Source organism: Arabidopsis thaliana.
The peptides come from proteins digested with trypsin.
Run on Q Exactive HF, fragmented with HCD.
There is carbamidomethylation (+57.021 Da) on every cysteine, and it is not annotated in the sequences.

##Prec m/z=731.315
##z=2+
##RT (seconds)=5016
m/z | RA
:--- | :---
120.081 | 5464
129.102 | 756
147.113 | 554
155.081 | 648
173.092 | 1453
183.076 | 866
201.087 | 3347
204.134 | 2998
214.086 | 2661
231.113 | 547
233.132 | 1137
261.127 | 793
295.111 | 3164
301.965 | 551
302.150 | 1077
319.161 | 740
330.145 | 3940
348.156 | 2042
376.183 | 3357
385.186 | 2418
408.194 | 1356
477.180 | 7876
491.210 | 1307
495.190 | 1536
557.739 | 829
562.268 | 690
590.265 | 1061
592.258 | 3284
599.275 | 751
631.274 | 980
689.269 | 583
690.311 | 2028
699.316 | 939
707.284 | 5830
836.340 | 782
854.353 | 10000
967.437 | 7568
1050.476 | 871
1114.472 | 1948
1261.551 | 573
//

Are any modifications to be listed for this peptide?
Yes, this peptide has oxidation on M4.

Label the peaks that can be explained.
147.113 -> y1 +K, 204.134 -> y2 +G, 319.161 -> y3 +D, 376.183 -> y4 +G, 491.210 -> y5 +D, 592.258 -> y6 +T, 707.284 -> y7 +D, 854.353 -> y8 +F, 967.437 -> y9 +L, 1114.472 -> y10 +M(ox), 557.739 -> y10^2, 1261.551 -> y11 +F, 631.274 -> y11^2, 201.087 -> b2 +EA, 348.156 -> b3 +F, 495.190 -> b4 +M(ox), 129.102 -> y1-18, 689.269 -> y7-18, 836.340 -> y8-18, 1050.476 -> y10-64, 599.275 -> y11-64^2, 183.076 -> b2-18, 330.145 -> b3-18, 477.180 -> b4-18, 590.265 -> b5-18, 173.092 -> a2, 699.316 -> p-64^2, 233.132 -> int M(ox)L-28, 261.127 -> int M(ox)L, 295.111 -> int FM(ox), 408.194 -> int FM(ox)L, 120.081 -> F immonium

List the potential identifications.
EAFM(ox)LFDTDGDGK
Confidence: 0.99

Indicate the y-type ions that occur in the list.
y1, y2, y3, y4, y5, y6, y7, y8, y9, y10 and y11.

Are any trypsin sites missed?
No.

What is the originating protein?
Probable calcium-binding protein CML13 (CML13, Q94AZ4), residues 16 to 28 (not unique: other genes encoding it, 3).